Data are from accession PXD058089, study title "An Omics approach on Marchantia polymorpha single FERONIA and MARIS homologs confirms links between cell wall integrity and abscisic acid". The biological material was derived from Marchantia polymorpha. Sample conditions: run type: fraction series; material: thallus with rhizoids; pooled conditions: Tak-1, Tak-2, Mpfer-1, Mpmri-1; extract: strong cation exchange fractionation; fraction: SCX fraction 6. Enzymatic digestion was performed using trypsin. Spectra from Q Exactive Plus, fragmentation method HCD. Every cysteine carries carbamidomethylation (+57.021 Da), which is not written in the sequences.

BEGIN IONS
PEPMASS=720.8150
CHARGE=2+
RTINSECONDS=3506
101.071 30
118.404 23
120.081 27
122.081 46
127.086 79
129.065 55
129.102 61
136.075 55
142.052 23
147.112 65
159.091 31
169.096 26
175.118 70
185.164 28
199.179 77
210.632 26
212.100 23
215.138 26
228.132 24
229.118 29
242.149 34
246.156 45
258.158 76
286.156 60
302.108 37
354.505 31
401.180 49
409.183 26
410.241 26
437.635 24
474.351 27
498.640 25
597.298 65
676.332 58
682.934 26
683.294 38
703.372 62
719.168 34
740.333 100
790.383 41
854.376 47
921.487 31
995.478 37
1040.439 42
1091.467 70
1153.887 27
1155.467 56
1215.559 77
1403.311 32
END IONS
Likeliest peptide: VWDADNPSFSM(ox)R, 0.99
Formula: C62H89N17O21S; Calculated monoisotopic mass: 1439.6140 Da; Explained intensity: 35%; Bond coverage: 6 of 11; Order not shown by the fragments: V1-W2, A4-D5, P7-F9, S10-M11
Labelled peaks:
120.081  imm(F)
159.091  imm(W)
175.118  y1
258.158  a2
286.156  b2
401.180  b3
409.183  y3
676.332  y6-CH4SO
740.333  y6
790.383  y7-CH4SO
854.376  y7
1040.439  y9
1091.467  y10-CH4SO
1155.467  y10